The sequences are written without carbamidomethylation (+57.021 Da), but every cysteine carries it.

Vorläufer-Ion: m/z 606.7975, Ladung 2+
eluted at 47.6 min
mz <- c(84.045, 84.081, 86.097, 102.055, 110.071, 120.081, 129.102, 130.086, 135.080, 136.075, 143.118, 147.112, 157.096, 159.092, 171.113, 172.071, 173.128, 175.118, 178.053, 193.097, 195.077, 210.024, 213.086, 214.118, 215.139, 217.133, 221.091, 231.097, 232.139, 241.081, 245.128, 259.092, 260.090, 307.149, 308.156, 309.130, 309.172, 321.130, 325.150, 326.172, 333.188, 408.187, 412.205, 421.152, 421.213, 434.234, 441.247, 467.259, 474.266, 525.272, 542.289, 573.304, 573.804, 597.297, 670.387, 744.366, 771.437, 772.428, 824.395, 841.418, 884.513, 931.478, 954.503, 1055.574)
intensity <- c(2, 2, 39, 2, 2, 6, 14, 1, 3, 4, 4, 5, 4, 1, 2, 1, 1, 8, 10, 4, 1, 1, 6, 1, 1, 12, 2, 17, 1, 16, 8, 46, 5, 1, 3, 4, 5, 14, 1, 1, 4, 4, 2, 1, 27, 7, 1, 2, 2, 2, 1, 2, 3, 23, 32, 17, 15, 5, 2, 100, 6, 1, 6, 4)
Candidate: EEIPFYTGTR
Confidence: 99%
PTMs: none
Formula: C55H81N13O18
Explained intensity: 65%
Backbone bonds with an ion: 7 of 9
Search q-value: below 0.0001
Neutral mass: 1211.580 Da
Marked peaks:
mz,ion
84.045,E-H2O immonium
86.097,L/I immonium
102.055,a1
120.081,F immonium
136.075,Y immonium
175.118,y1
217.133,int PF-CO
231.097,a2
241.081,b2-H2O
245.128,int PF
259.092,b2
333.188,y3
412.205,y7-H2O++
421.213,y7++
434.234,y4
597.297,y5
744.366,y6
824.395,y7-NH3
841.418,y7
954.503,y8

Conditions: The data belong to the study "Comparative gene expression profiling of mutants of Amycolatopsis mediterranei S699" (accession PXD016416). This one is from Amycolatopsis mediterranei S699. Cleavage enzyme: trypsin. Instrument of acquisition: Q Exactive.